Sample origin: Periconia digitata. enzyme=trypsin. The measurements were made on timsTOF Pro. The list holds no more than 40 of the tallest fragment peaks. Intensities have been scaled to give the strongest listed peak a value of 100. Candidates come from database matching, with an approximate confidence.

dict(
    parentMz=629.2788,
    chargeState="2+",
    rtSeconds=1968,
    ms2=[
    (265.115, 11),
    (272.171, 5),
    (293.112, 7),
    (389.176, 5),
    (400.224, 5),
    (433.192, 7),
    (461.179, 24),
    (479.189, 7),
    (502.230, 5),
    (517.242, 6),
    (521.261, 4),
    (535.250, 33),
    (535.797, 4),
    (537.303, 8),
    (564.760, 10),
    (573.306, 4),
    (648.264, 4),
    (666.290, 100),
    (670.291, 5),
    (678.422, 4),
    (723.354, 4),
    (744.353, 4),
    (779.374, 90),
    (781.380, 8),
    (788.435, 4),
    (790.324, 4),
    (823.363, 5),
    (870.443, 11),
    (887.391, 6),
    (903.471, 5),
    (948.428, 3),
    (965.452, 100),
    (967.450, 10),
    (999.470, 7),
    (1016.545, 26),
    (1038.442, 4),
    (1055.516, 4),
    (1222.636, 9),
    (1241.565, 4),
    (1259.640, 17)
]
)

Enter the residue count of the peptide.
Peptide length = 9 residues.

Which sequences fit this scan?
EYWLMEQMK (99%)

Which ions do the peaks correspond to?
a2 265.115 | b2 293.112 | b3-H2O 461.179 | b3 479.189 | internal LMEQ 502.230 | y4-H2O 517.242 | y4 535.250 | y8^2 564.760 | y5 666.290 | y6 779.374 | y7-NH3 948.428 | y7 965.452

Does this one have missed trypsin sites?
The peptide contains none.

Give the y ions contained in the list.
y4, y5, y6, y7 and y8.